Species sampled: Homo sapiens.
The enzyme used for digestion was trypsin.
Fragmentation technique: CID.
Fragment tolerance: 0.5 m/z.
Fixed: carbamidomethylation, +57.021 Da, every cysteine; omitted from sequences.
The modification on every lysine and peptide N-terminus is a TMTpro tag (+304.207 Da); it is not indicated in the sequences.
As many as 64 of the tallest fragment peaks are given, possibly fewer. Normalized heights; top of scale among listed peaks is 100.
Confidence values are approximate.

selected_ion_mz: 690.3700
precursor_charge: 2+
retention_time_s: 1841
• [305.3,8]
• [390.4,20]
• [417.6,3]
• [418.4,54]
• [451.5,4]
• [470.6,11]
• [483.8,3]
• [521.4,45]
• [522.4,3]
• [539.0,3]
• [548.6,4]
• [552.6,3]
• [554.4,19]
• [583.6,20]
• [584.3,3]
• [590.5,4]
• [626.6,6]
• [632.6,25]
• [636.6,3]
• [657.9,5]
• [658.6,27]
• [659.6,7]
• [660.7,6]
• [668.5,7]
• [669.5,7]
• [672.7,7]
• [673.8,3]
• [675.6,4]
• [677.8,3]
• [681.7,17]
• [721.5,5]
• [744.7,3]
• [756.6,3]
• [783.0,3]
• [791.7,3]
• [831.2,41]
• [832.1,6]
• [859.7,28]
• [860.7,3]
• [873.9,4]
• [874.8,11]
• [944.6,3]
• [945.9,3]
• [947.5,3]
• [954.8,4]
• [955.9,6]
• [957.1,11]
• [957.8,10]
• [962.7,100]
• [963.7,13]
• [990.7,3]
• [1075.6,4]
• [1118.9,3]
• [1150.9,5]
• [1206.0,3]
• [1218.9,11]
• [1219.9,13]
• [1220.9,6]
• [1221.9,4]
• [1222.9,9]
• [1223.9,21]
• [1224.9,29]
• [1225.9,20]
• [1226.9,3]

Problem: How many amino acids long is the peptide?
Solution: It has 10 residues.

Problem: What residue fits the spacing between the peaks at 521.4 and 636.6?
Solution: The step is 115.2; aspartate (D) has residue mass 115.0 and matches it.

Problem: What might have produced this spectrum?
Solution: LPSAADMQSR (high)

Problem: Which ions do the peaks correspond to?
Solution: a1 or y3 390.4; b1 418.4; y4 521.4; y4 iso1 522.4; y5 636.6; parent-H2O 2+ 681.7; b5 744.7; b6 859.7; b6 iso1 860.7; y9-H2O 944.6; y9 962.7; y9 iso1 963.7; b7 990.7

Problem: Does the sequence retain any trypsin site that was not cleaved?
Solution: No site was missed.

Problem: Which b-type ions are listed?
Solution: b1, b5, b6 and b7.